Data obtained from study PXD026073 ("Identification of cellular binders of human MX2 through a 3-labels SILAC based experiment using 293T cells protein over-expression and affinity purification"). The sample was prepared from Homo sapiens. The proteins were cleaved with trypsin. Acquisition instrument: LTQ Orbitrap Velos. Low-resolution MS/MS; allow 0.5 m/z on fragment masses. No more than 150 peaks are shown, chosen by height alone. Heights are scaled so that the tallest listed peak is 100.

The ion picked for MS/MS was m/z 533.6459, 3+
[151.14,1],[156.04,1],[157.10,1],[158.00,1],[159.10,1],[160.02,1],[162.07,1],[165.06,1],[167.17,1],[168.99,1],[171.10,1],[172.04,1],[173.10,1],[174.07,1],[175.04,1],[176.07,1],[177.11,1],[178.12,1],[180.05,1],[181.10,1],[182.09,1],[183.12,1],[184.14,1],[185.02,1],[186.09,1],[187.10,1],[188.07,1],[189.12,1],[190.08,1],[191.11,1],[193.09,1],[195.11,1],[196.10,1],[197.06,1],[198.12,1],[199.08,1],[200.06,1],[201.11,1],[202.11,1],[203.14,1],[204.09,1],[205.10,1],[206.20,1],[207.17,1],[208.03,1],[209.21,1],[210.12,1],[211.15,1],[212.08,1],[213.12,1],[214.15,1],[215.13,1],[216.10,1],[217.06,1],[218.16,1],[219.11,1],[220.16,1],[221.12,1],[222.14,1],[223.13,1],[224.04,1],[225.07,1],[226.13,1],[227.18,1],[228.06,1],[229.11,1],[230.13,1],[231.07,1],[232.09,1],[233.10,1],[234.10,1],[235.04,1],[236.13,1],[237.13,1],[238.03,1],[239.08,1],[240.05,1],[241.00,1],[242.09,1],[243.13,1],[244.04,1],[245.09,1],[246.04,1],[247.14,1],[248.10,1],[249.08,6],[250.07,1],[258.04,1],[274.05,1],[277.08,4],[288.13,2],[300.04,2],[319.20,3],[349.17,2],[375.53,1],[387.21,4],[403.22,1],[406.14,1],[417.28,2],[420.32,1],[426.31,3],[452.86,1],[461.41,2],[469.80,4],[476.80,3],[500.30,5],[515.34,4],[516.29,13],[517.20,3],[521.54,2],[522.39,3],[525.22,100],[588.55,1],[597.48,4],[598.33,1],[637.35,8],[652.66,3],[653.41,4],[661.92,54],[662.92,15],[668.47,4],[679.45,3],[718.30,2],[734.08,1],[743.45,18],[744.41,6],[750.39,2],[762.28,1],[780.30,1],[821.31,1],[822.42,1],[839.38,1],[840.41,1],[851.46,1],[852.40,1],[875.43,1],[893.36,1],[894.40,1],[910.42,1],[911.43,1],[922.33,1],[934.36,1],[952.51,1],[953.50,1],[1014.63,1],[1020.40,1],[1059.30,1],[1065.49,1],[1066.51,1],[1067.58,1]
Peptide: LYEQILAENEK(+4)LK(+4) - near certain, 99%
Theoretical neutral mass: 1597.9167 Da
Mass error: -0.5 ppm
Cleavages seen: 6 of 12
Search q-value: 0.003
Taxon: Homo sapiens
Measured neutral mass: 1597.916 Da
Residues the ladder does not order: Q4-I5, L6-N9, E10-K11, L12-K13
Ion assignments: y4+ (525.22) | y8++ (476.80) | y10++ +QI (597.48) | y11++ +E (661.92) | y12++ +Y (743.45) | b2+ +LY (277.08) | b11++ (668.47) | b4-H2O+ (516.29) | a2+ (249.08)